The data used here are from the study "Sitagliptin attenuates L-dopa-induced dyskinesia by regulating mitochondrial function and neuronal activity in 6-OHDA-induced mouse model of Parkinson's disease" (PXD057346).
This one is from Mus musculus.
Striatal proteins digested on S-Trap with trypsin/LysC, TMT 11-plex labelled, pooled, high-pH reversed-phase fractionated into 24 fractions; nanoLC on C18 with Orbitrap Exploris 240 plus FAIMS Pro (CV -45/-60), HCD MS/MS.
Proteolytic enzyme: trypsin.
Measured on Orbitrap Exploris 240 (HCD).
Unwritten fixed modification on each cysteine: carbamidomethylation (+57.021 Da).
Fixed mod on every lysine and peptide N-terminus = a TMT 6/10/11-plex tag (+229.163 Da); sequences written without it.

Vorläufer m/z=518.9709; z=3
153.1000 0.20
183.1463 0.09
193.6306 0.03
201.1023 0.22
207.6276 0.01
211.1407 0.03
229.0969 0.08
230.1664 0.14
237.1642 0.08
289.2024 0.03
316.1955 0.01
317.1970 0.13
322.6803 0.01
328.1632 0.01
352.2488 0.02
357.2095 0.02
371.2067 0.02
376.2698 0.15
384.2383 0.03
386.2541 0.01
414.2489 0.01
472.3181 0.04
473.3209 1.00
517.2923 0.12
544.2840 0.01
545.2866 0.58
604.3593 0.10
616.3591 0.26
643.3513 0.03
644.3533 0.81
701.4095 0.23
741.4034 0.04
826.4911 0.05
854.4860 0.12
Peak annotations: 376.2698 is y1 +K; 473.3209 is y2 +P; 237.1642 is y2(2+); 604.3593 is y3 +M; 701.4095 is y4 +P; 317.1970 is b1 +S; 414.2489 is b2 +P; 545.2866 is b3 +M; 644.3533 is b4 +V; 741.4034 is b5 +P; 854.4860 is b6 +L; 289.2024 is a1; 386.2541 is a2; 517.2923 is a3; 616.3591 is a4; 826.4911 is a6; 183.1463 is internal-PL-CO; 201.1023 is internal-PM-CO; 211.1407 is internal-PL; 229.0969 is internal-PM; 328.1632 is internal-PMV; 230.1664 is cleaved tag
Potential peptides:
- SPMVPLPMPK - 99%
Modifications: only the fixed ones; Precursor mass error: -11.0 ppm; Share of listed intensity explained: 91%; Cleavages seen: 9 of 9; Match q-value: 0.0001; Neutral mass: 1553.891 Da; Residues the ladder does not order: none